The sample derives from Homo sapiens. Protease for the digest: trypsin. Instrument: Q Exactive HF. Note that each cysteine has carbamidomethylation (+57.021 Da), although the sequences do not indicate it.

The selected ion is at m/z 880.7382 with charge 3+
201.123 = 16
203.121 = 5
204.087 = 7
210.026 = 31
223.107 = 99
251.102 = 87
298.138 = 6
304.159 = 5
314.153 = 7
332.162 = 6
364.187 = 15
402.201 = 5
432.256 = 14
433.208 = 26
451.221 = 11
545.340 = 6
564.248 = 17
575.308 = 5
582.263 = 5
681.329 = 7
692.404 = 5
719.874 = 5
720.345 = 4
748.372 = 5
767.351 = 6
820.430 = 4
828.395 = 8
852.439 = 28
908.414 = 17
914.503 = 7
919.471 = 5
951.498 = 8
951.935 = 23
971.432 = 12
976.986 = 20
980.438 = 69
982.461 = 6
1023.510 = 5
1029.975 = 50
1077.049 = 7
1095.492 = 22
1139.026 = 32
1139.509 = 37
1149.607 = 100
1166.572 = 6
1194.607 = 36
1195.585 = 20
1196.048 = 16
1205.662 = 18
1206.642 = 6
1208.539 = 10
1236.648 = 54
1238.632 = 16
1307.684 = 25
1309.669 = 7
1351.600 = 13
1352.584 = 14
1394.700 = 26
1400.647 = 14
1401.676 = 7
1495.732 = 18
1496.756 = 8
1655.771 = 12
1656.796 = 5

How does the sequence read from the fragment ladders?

The precursor m/z of 880.7382 at charge 3+ translates to a neutral mass of 2639.193 Da.

The y ions, taken from the C-terminus, build up from water plus a proton (19.018):
y2 304.159: +285.141 = a gap that fits E + R, or V + W (order open)
y3 432.256: +128.097 = K
y4 545.340: +113.084 = L/I
y5 692.404: +147.064 = F
y6 852.439: +160.035 = C(+57.02)
y7 951.498: +99.059 = V
y9 1149.607: +198.109 = a gap that fits P + T (order open)
y10 1236.648: +87.041 = S
y11 1307.684: +71.036 = A
y12 1394.700: +87.016 = S
y13 1495.732: +101.032 = T
y14 1655.771: +160.039 = C(+57.02)
Beyond the last y ion, up to the whole peptide (MH+): 984.43 = a gap of unknown composition

b series from the N-terminal end, starting value H+ (1.007):
b2 251.102: +250.095 = a gap that fits S + Y (order open)
b3 364.187: +113.085 = L/I
b4 451.221: +87.034 = S
b5 582.263: +131.042 = M
b6 681.329: +99.066 = V

The complement of y 1655.771 lies 304.11 from b 681.329: a gap of unknown composition

Reading, N- to C-terminus: <gap 250.095>LSMV<gap 304.11>CTSAS<gap 198.109>VCFLK<gap 285.141> (unresolved stretches are given as masses). I and L are not distinguished.

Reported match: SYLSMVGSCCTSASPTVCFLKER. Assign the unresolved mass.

250.095: SY, 250.095 by calculation
304.11: GSC[Carbamidomethyl], 304.084 by calculation
198.109: PT, 198.100 by calculation
285.141: ER, 285.144 by calculation
Peptide mass: 2639.185 Da (calculated).

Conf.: 0.99
Labelled peaks:
201.123: int(LS)
223.107: a2
251.102: b2
304.159: y2
314.153: int(LSM-H2O)
332.162: int(LSM)
364.187: b3
432.256: y3
433.208: b4-H2O
451.221: b4
545.340: y4
564.248: b5-H2O
575.308: y9 2+
582.263: b5
681.329: b6
692.404: y5
720.345: b7-H2O
748.372: y13 2+
828.395: y14 2+
852.439: y6
908.414: y15 2+
951.498: y7
951.935: y16 2+
971.432: y17-H2O 2+
980.438: y17 2+
1029.975: y18 2+
1095.492: y19 2+
1139.026: y20 2+
1149.607: y9
1236.648: y10
1307.684: y11
1394.700: y12
1495.732: y13
1655.771: y14